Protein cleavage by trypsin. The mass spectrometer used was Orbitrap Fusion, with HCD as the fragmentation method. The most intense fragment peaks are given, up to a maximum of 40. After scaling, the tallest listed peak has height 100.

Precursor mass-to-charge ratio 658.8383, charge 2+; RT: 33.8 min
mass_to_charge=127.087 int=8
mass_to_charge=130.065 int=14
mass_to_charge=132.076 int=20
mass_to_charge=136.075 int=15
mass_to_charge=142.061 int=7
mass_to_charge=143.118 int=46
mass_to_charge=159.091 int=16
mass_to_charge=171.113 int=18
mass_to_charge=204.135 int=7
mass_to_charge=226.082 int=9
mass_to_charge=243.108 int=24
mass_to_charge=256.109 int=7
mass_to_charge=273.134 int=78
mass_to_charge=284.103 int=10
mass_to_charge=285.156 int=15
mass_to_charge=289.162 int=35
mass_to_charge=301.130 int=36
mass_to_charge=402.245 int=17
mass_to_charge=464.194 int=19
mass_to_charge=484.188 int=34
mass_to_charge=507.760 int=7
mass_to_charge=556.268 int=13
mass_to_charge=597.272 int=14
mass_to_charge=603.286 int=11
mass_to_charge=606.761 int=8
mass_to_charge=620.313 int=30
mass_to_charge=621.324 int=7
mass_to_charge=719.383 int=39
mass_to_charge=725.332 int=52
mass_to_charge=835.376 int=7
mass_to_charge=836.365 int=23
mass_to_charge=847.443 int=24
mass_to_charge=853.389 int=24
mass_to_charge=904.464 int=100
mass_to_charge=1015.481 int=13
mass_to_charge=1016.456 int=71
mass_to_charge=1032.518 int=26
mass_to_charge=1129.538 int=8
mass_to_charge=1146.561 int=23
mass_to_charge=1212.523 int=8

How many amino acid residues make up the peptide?
A total of 12 residues.

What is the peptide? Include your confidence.
GINQGQVW[Dioxidation]IGGR 0.90

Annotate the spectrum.
  904.464 y(8)+
  143.118 a(2)+
  719.383 y(6)+
  289.162 y(3)+
  620.313 y(5)+
  1032.518 y(9)+
  847.443 y(7)+
  243.108 int(NQ)
  1146.561 y(10)+
  171.113 b(2)+
  402.245 y(4)+
  159.091 immonium W
  285.156 b(3)+
  603.286 y(5)-NH3+
  1129.538 y(10)-NH3+

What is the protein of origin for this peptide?
Bone marrow proteoglycan (Prg2, Q63189), residues 156 to 167.

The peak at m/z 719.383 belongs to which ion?
The peak at m/z 719.383 belongs to y(6)+, i.e. the last 6 residues (VWIGGR), charge 1+.